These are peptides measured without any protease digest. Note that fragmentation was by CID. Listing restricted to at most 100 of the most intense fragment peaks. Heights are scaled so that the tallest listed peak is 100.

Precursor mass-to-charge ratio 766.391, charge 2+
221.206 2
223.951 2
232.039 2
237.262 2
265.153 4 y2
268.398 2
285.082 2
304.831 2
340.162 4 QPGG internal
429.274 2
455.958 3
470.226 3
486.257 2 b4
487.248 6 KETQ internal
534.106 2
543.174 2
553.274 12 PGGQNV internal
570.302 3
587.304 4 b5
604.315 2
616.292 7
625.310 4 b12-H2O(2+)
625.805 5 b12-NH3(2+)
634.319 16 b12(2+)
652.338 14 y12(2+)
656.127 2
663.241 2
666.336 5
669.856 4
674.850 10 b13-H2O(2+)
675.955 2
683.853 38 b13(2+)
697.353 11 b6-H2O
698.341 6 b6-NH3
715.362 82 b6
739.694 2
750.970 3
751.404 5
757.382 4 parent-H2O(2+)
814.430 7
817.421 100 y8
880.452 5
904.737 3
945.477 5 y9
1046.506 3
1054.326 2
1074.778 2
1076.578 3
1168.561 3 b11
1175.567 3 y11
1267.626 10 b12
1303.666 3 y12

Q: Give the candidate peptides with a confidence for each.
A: VEKETQPGGQNVVF
Conf.: 0.99

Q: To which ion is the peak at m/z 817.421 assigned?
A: Ion: y8. m/z: 817.421. Corresponds to the last 8 residues (PGGQNVVF), charge 1+.